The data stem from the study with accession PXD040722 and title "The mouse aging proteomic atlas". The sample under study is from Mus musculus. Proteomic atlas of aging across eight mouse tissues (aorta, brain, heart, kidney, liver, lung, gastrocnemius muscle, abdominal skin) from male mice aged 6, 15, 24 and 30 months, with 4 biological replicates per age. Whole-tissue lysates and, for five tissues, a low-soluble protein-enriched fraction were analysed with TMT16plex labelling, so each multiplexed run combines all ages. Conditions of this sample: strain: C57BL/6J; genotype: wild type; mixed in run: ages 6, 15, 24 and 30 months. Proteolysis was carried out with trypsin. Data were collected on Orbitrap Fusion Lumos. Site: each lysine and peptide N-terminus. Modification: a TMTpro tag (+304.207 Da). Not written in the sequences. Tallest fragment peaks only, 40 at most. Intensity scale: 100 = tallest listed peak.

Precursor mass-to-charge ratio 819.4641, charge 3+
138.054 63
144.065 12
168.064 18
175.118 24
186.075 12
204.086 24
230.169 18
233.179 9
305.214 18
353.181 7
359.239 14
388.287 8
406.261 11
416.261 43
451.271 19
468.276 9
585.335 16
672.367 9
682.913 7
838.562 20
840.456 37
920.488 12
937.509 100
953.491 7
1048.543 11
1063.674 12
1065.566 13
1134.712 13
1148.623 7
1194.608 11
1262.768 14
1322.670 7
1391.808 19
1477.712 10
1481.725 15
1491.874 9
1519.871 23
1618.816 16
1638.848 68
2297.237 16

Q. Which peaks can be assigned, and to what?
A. y1 +R at 175.118, y3 +AL at 359.239, y5 +PE at 585.335, y6 +S at 672.367, y8 +PA at 840.456, y9 +P at 937.509, y10 +Q at 1065.566, y11 +E at 1194.608, y12 +Q at 1322.670, y15 +PQA at 1618.816, b1 +T at 406.261, b2 +K at 838.562, b4 +PQ at 1063.674, b5 +A at 1134.712, b6 +Q at 1262.768, b7 +E at 1391.808, b8 +Q at 1519.871, y9-NH3 at 920.488, y10-NH3 at 1048.543, a8 at 1491.874, internal-PPAS at 353.181, tag ion at 305.214

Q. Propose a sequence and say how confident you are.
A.
#1 TKPQAQEQPPASPEALR [99%]